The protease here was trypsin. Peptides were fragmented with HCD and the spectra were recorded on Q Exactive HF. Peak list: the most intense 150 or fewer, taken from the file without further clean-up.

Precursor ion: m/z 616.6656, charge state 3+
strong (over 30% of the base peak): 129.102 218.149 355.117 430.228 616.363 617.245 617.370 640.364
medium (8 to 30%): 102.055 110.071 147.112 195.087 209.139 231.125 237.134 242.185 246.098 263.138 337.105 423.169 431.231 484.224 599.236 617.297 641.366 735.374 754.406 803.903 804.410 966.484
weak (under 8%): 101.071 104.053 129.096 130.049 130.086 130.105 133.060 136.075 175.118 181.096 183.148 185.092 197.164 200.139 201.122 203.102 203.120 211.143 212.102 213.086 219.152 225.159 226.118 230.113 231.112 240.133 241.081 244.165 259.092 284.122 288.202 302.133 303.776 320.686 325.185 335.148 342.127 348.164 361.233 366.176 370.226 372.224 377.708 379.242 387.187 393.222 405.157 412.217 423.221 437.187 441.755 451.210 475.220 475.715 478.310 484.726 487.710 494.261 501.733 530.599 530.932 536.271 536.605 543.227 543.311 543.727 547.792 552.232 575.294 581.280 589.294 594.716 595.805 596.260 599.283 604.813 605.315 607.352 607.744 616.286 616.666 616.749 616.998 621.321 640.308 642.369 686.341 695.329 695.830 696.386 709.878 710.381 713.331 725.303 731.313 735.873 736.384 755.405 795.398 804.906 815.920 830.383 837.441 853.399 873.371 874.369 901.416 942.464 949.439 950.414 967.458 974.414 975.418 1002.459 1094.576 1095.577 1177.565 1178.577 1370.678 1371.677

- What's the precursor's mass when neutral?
  Result 1846.975 Da; calc: (m/z − 1.00728) × 3.

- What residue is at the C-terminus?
  It is lysine (K).

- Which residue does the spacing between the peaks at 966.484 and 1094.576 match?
  Gap: 128.092 | Match: lysine (K) | Residue mass: 128.095

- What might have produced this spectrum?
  {"LKHVETEEKNPLPDAK": "secure"}

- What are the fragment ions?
    147.112 y1
  218.149 y2
  430.228 y4
  543.311 y5
  640.364 y6
  320.686 y6++
  754.406 y7
  377.708 y7++
  441.755 y8++
  621.321 y11++
  1370.678 y12
  735.374 y13++
  803.903 y14++
  536.271 y14+++
  242.185 b2
  379.242 b3
  478.310 b4
  607.352 b5
  837.441 b7
  966.484 b8
  1094.576 b9
  547.792 b9++
  604.813 b10++
  709.878 b12++
  815.920 b14++
  129.102 y1-H2O
  130.086 y1-NH3
  200.139 y2-H2O
  201.122 y2-NH3
  412.217 y4-H2O
  795.398 y14-NH3++
  225.159 b2-NH3
  361.233 b3-H2O
  595.805 b10-H2O++
  616.666 precursor+++
  284.122 int(PDA)
  325.185 int(NPL)
  348.164 int(HVE-H2O)
  366.176 int(HVE)
  387.187 int(EEK)
  423.221 int(PLPD)
  494.261 int(PLPDA)
  102.055 immonium E
  110.071 immonium H
  130.105 y1-H2O isotope
  219.152 y2 isotope
  431.231 y4 isotope
  536.605 y14+++ isotope
  605.315 b10++ isotope
  616.998 precursor+++ isotope
  641.366 y6 isotope
  642.369 y6 2nd isotope
  710.381 b12++ isotope
  735.873 y13++ isotope
  755.405 y7 isotope
  804.410 y14++ isotope
  804.906 y14++ 2nd isotope
  1095.577 b9 isotope
  1371.677 y12 isotope